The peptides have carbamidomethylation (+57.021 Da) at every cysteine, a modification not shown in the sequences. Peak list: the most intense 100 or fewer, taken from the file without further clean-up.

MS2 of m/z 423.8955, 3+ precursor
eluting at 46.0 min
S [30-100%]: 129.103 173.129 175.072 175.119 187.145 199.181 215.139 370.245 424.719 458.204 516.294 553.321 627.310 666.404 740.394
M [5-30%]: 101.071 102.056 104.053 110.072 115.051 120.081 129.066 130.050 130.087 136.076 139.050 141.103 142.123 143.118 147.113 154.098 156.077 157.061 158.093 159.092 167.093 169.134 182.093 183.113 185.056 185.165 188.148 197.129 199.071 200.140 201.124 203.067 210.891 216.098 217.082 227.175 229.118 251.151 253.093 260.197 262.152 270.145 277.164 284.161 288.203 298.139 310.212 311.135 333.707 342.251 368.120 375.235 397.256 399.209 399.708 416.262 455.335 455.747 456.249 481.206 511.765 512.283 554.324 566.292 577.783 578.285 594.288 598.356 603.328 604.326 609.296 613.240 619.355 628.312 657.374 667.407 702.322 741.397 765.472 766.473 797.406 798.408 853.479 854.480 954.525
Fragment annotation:
- y1+, 147.113
- y2+, 260.197
- y3+, 397.256
- y4+, 512.283
- y5+, 627.310
- y6+, 740.394
- y7+, 853.479
- y8+, 954.525
- b2+, 203.067
- y1-H2O+, 129.103
- y1-NH3+, 130.087
- y5-H2O+, 609.296
- b2-H2O+, 185.056
- b3-H2O+, 298.139
- a2+, 175.072
- int(DDH), 368.120
- int(IDDH), 481.206
- H immonium, 110.072
- y5+ isotope, 628.312
- y6+ isotope, 741.397
- y7+ isotope, 854.480
Best match: DSLTLIDDHLK [confident, 99%]
PTMs: none
Monoisotopic mass: 1268.6612 Da
Intensity explained: 30%
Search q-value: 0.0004
Probable co-eluting peptide: KAGIIDTNLVLHQLR (4+, m/z 423.51): y1+ 175.119, b2+ 200.140, y2+ 288.203, b4+ 370.245, y3+ 416.262, y4+ 553.321, b6+ 598.356, y5+ 666.404, y6+ 765.472

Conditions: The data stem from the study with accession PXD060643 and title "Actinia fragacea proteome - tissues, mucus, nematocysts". Taxon: Actinia fragacea. Experimental condition: extract: SDT buffer protein extract, trypsin digest. Protein cleavage by trypsin. Data were collected with HCD fragmentation on Q Exactive HF.